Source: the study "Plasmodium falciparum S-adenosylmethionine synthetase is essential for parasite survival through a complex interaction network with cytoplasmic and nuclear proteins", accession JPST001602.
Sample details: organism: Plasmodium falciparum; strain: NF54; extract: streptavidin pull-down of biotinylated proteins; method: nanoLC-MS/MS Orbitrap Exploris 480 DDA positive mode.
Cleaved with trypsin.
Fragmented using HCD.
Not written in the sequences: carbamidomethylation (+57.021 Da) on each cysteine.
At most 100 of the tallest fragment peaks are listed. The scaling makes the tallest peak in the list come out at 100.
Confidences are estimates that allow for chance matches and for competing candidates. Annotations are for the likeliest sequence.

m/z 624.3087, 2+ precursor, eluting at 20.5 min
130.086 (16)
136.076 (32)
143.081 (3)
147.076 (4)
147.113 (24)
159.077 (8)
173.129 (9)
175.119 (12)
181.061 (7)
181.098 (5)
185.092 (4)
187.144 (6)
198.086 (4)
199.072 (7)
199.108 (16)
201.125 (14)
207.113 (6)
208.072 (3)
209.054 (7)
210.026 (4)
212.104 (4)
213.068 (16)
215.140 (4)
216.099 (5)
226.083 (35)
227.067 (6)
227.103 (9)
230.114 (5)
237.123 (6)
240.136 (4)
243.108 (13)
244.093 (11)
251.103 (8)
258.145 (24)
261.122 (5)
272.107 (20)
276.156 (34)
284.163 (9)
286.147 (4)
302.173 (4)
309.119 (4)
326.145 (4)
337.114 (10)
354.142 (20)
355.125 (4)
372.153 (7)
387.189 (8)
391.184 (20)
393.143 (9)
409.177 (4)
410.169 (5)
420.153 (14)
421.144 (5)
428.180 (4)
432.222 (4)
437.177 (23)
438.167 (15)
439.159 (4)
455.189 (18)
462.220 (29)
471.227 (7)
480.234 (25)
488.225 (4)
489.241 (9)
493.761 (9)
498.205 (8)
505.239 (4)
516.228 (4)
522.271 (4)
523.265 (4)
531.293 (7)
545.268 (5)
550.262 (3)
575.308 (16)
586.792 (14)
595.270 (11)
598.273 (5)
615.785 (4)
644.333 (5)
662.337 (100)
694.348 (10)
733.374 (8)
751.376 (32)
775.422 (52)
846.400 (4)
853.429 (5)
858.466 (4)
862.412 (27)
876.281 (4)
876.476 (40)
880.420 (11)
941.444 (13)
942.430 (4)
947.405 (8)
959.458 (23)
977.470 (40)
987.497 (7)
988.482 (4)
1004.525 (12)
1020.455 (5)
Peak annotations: y6 at 662.337, y7 at 775.422, y8 at 876.476, b2-H2O at 226.083, y2 at 276.156, y4 at 462.220, y2-H2O at 258.145, y1 at 147.113, b3-H2O at 354.142, y3 at 391.184, b4-H2O at 455.189, y1-NH3 at 130.086, y5 at 575.308, int. IS at 201.125, int. NQ at 243.108, y9 at 1004.525, b2 at 244.093, int. IS-CO at 173.129, int. TIS-H2O at 284.163, y9-H2O++ at 493.761, int. SLAD at 387.189, y9-NH3 at 987.497, b3 at 372.153, b2-NH3 at 227.067, int. TI-CO at 187.144, a2 at 216.099, int. QT at 230.114, y6-H2O at 644.333, int. TIS at 302.173, int. QT-H2O at 212.104, y8-H2O at 858.466, int. TI at 215.140, b3-NH3 at 355.125
Best hit: ENQTISLADEK - high
Mods: none; Elemental formula: C51H86N14O22; Calculated monoisotopic mass: 1246.6041 Da; Bond coverage: 9 of 10; Residues whose order the peaks leave open: E1-N2